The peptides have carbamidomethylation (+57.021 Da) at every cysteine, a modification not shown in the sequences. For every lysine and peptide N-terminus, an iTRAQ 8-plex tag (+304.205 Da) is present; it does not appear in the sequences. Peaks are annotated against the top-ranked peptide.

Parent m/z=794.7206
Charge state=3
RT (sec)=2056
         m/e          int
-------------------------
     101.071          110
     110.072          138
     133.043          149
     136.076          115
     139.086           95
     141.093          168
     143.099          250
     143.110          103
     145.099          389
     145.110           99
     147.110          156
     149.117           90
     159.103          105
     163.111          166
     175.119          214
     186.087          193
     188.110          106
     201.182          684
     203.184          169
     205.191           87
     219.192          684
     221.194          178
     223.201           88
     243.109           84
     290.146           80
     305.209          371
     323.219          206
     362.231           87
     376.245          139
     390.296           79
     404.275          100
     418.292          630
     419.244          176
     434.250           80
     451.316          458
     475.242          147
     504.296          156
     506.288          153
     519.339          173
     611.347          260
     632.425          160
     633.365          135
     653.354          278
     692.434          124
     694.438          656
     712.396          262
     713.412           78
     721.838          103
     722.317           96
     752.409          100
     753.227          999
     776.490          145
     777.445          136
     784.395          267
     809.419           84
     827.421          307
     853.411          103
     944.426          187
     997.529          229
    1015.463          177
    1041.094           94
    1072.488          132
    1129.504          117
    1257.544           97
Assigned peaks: y1 +K at 451.316, y2 +C at 611.347, y3 +T at 712.396, y4 +D at 827.421, y6 +GL at 997.529, b2 +NS at 506.288, b3 +F at 653.354, b4 +M at 784.395, b5 +C at 944.426, b6 +A at 1015.463, b7 +G at 1072.488, b8 +G at 1129.504, internal AGG at 186.087, internal GGQ at 243.109, imm Q at 101.071, imm C(cam) at 133.043
Peptide call: NSFMCAGGQQGLDTCK
Estimated confidence: near certain
Not ruled out: none found
Formula: C84[13C]14H160N28[15N]2O32S3; Bonds covered: 12 of 15; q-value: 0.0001; Residues the ladder does not order: N1-S2, G11-L12

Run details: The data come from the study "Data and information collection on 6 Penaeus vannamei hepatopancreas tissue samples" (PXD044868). Taxon: Penaeus vannamei. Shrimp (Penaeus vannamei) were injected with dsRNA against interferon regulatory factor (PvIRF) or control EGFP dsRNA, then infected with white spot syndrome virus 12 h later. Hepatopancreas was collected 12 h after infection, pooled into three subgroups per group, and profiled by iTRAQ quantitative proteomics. Peptides were produced with trypsin as the protease. The instrument in this experiment was Q Exactive HF.